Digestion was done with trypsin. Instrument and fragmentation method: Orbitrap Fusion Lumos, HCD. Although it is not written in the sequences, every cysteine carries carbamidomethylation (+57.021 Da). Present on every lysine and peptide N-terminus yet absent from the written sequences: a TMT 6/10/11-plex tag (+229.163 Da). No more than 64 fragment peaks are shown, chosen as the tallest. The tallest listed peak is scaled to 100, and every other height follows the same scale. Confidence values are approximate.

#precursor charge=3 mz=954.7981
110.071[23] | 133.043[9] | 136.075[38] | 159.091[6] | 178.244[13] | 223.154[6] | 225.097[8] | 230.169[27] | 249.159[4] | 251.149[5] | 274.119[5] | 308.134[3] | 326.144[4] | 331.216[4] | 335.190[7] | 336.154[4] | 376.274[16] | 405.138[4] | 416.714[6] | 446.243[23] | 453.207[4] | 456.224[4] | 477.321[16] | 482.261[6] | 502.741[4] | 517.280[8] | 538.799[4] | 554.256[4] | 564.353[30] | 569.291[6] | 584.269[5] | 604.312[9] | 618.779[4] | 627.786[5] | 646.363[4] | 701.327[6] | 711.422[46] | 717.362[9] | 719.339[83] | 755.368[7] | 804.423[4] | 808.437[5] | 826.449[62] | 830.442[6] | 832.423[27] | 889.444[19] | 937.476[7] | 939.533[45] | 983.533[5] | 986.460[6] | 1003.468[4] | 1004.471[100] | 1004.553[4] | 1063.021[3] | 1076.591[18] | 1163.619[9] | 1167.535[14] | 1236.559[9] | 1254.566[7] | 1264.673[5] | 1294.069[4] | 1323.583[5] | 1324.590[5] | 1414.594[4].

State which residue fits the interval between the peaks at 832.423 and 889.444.
Gap: 57.021 | Match: glycine (G) | Residue mass: 57.021

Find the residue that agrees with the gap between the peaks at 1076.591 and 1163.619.
The spacing of 87.028 matches serine (S), whose residue mass is 87.032.

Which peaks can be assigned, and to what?
1004.471 b(8), 719.339 b(5), 826.449 y(5), 711.422 y(4), 939.533 y(6), 136.075 imm(Y), 564.353 y(3), 230.169 cleaved tag, 832.423 b(6), 446.243 b(2), 110.071 imm(H), 889.444 b(7), 1076.591 y(7), 376.274 y(1), 477.321 y(2), 1167.535 b(9), 1163.619 y(8), 604.312 b(4), 1236.559 b(10)-H2O, 133.043 imm(C(cam)), 225.097 int SH, 517.280 b(3), 1254.566 b(10), 701.327 b(5)-H2O, 986.460 b(8)-H2O, 223.154 int HL-CO, 1264.673 y(9), 251.149 int HL, 808.437 y(5)-H2O, 274.119 int CL, 331.216 b(1), 453.207 int SHLD, 538.799 y(7)²⁺, 1414.594 b(11), 336.154 int FST, 804.423 a(6), 326.144 int TSH, 308.134 int TSH-H2O

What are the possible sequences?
{"TN(+0.98)ASDLGN(+0.98)YSCLATSHLDFSTK": "99%"}

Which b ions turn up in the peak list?
b1, b2, b3, b4, b5, b6, b7, b8, b9, b10 and b11.

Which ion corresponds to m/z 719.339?
m/z 719.339, ion b(5), the first 5 residues (TNASD), charge 1+.

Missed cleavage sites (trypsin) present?
No missed sites.